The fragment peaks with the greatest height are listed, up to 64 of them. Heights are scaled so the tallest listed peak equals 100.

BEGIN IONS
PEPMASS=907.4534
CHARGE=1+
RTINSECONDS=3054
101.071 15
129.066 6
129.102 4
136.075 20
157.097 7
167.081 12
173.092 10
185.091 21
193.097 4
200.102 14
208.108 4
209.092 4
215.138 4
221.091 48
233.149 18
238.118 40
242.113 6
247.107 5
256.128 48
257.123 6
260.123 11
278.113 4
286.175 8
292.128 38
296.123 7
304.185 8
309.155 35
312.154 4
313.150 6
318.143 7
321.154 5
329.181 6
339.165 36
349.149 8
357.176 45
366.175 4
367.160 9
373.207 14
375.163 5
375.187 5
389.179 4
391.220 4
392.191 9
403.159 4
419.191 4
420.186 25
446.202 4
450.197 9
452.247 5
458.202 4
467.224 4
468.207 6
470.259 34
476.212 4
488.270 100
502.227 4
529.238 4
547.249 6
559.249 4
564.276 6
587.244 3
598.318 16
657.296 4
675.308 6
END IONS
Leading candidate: YGAQPSATL
Conf.: 0.99
Runners-up: none
Chemical formula: C40H62N10O14; Theoretical neutral mass: 906.4447 Da; Mass error: +1.6 ppm; Explained intensity: 74%; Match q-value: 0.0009
Ion assignments:
ion	m/z
y5	488.270
int(PSA)	256.128
b2	221.091
int(PSAT)	357.176
int(PSA-H2O)	238.118
b3	292.128
y5-H2O	470.259
b4	420.186
int(PS)	185.091
imm. Y	136.075
y2	233.149
y6-H2O	598.318
imm. Q	101.071
int(AQ)	200.102
y4-H2O	373.207
int(PS-H2O)	167.081
int(SAT)	260.123
int(AT)	173.092
a4	392.191
y3-H2O	286.175
y3	304.185
int(PS-CO)	157.097
int(QPS)	313.150
int(GAQ)	257.123
int(SAT-H2O)	242.113
b7	675.308
int(GA)	129.066
y4	391.220
a2	193.097
y2-H2O	215.138
b7-H2O	657.296
b4-NH3	403.159
b6-NH3	587.244

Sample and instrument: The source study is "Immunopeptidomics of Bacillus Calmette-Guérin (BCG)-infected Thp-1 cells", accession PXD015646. The study looks for mycobacterial peptides presented by HLA molecules on THP-1 macrophages infected with BCG, to find new tuberculosis vaccine antigens. HLA class I (W6/32) peptides were eluted from infected cells under several conditions (live or heat-killed BCG, with or without IFN-gamma plus anti-IL10, harvested at 1 or 7 days). Each sample was split into two HPLC fraction pools. Measurement was carried out with no protease digestion. Tandem mass spectra were obtained on Orbitrap Fusion Lumos.